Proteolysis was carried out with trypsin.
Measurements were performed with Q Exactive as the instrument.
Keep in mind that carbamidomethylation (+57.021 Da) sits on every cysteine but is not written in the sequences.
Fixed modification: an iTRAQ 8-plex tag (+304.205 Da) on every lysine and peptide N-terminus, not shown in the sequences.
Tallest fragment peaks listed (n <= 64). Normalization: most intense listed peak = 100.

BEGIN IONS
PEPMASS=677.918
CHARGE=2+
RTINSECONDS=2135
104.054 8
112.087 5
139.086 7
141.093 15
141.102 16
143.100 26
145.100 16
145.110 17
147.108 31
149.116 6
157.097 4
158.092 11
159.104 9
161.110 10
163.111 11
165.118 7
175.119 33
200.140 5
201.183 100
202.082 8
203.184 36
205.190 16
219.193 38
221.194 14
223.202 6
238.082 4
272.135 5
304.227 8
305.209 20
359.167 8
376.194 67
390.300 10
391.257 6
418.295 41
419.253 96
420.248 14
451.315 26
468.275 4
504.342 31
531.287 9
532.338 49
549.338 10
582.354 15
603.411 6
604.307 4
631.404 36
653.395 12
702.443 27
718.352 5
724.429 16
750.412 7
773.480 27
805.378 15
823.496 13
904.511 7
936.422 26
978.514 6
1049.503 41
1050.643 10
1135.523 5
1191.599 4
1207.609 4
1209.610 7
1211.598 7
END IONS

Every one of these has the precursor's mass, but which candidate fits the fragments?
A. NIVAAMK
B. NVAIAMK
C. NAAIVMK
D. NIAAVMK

NIVAAMK, option A. b and y ions matched in the spectrum: 11 for A, 7 for B, 5 for C and 7 for D.

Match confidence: confident, 99%
Annotated peaks: 104.054 (Imm-M), 305.209 (whole tag), 391.257 (a1), 419.253 (b1), 451.315 (y1), 504.342 (a2), 532.338 (b2), 582.354 (y2), 603.411 (a3), 631.404 (b3), 653.395 (y3), 702.443 (b4), 724.429 (y4), 773.480 (b5), 823.496 (y5), 904.511 (b6)
Likely co-fragmented peptide: LMSNLDSNR (2+), giving 175.119 (y1), 376.194 (y3), 549.338 (b2), 750.412 (b4), 805.378 (y7), 978.514 (b6)